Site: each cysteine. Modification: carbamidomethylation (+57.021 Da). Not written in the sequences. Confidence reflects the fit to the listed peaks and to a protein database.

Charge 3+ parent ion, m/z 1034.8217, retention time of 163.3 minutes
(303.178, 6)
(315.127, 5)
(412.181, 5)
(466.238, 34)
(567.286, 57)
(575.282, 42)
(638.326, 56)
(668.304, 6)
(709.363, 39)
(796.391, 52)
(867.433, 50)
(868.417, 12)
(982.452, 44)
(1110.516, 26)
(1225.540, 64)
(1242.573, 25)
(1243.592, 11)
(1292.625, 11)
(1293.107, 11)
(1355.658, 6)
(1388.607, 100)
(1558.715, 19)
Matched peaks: y2 +QR (303.18) | y3 +Y (466.24) | y4 +T (567.29) | y5 +A (638.33) | y6 +A (709.36) | y7 +S (796.39) | y8 +A (867.43) | y9 +D (982.45) | y10 +Q (1110.52) | y11 +D (1225.54) | y12 +Y (1388.61) | y14 +GI (1558.72) | b5 (575.28) | b12 (1242.57) | b13 +L (1355.66) | int GEQ (315.13) | int GEQP (412.18)
Top candidate: LFGEQPQADAGQLSTGIYDQDASAATYQR picked at isotope +1, probable, 90%
Modifications: none
Observed mass: 3101.443 Da (M+1 peak)
Residues the ladder does not order: L1-Q5, P6-Q12, S14-T15, G16-I17, Q28-R29

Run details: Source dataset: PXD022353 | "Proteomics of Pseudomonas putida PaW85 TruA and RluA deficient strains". Material from Pseudomonas putida KT2440 was analysed. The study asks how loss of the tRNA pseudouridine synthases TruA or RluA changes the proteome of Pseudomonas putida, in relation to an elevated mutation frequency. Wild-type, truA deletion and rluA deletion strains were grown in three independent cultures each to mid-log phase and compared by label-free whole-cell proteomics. Sample conditions: strain: PaW85 (KT2440 isogenic); material: whole cells; genotype: truA deletion; medium: M9 glucose + casamino acids; time: mid-log phase. Enzyme used for proteolysis: trypsin. MS/MS acquired on LTQ Orbitrap XL.